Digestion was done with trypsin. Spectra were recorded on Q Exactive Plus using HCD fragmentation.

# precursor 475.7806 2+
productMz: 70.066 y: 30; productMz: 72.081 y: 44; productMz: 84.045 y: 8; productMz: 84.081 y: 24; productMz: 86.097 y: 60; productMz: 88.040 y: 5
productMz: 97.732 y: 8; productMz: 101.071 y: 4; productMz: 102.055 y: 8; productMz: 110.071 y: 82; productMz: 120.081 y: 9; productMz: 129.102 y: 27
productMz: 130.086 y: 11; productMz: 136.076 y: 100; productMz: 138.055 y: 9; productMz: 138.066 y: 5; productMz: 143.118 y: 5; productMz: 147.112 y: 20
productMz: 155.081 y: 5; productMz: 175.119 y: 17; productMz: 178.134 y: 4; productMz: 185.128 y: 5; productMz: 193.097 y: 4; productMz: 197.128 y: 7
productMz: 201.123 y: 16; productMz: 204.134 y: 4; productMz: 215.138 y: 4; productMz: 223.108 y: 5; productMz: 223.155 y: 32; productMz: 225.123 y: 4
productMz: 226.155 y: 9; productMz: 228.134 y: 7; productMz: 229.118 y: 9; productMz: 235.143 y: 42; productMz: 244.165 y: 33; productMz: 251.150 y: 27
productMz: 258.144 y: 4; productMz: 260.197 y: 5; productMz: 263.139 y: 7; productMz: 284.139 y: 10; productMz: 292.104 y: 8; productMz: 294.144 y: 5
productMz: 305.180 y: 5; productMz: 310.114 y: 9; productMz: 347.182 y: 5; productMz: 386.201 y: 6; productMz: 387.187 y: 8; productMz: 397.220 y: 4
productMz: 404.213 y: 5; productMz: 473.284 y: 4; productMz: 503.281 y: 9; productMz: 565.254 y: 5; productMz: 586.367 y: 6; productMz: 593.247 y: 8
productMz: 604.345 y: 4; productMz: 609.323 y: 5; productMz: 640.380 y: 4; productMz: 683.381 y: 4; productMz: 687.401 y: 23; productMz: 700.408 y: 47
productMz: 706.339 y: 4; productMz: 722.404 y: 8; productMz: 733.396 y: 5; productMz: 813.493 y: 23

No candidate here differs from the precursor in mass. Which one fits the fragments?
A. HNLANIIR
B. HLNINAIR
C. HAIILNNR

Answer: B
Number of matched b and y ions: 3 for A, 6 for B and 2 for C.

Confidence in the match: 0.99
Explained peaks: y1 = 175.12, y4 = 473.28, y5 = 586.37, y6 = 700.41, y7 = 813.49, b2 = 251.15, y6-NH3 = 683.38, b3-H2O = 347.18, a2 = 223.16, immonium L/I = 86.10, immonium H = 110.07